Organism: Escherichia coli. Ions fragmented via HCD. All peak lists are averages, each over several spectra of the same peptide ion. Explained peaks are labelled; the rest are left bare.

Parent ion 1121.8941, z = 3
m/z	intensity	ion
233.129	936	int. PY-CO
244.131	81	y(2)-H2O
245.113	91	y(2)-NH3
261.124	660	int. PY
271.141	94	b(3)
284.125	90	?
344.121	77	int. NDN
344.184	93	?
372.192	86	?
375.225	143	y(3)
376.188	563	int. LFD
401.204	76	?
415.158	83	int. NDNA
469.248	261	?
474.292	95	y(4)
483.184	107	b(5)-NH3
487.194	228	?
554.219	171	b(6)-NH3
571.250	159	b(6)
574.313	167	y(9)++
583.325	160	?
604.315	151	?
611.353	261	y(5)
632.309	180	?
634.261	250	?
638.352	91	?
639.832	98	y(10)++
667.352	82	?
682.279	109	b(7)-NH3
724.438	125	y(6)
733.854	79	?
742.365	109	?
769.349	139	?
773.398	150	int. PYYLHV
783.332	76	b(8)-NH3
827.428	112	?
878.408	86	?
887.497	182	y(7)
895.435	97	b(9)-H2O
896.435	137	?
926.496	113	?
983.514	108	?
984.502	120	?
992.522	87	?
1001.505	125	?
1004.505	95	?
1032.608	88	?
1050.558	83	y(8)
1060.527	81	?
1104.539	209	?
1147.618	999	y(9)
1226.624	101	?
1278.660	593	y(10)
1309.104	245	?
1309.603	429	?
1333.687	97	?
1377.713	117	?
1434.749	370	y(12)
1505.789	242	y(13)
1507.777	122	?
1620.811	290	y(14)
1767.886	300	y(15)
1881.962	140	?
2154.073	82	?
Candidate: GVNDNAQTLANLSNALFDAGVMPYYLHVLDK, 99%
Mods: none
Chemical formula: C150H231N39O47S
Calculated mass: 3362.6605 Da
Matched intensity: 61%
Backbone bonds with an ion: 14 of 30